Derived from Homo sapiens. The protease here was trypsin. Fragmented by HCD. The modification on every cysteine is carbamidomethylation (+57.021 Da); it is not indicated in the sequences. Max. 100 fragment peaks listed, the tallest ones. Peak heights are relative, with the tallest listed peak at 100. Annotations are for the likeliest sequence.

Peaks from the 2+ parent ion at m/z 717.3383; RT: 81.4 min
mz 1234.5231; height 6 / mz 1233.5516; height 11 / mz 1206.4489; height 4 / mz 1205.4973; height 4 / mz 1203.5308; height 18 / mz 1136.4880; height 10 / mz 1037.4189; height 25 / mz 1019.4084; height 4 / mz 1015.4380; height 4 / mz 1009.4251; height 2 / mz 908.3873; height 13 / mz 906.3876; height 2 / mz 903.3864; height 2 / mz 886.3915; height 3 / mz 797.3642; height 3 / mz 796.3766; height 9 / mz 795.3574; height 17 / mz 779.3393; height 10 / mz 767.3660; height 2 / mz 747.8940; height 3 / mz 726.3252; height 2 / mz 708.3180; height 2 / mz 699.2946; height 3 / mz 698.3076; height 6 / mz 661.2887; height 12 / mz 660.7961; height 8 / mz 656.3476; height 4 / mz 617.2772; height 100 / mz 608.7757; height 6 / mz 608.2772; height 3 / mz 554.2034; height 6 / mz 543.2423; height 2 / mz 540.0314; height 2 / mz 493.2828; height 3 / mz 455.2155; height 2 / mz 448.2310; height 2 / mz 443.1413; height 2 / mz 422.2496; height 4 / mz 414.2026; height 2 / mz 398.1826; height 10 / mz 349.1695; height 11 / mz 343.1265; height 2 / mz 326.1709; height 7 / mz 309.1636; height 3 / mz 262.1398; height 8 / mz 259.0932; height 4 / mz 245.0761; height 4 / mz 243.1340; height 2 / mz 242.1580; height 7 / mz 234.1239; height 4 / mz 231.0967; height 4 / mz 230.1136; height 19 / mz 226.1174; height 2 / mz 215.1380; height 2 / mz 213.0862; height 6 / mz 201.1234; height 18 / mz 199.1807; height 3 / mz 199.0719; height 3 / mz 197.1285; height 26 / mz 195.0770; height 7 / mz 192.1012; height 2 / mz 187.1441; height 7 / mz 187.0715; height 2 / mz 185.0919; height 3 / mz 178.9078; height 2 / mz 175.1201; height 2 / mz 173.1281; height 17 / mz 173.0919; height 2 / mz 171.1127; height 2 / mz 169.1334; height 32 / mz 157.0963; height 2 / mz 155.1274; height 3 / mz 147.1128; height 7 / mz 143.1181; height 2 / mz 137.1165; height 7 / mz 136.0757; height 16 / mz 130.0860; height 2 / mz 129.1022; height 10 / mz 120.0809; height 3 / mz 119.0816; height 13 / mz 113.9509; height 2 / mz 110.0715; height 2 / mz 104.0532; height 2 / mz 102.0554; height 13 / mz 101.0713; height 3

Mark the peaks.
immonium E	102.0554
y1-18	129.1022
y1-17	130.0860
y1	147.1128
internal SP-28	157.0963
internal PV-28	169.1334
a2	173.1281
internal SP	185.0919
internal PV	197.1285
b2	201.1234
internal EE-28	231.0967
internal ED	245.0761
internal EE	259.0932
y2	262.1398
internal PVE	326.1709
y3	349.1695
internal PVEE	455.2155
y11-18(2+)	608.2772
y11-17(2+)	608.7757
y11(2+)	617.2772
y12(2+)	660.7961
prec-18(2+)	708.3180
y7	779.3393
y8	908.3873
y9-18	1019.4084
y9	1037.4189
y10	1136.4880
y11	1233.5516

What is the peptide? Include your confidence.
  ISPVEESEDVSN[Deamidated]K (confidence 99%)

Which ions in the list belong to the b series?
b2.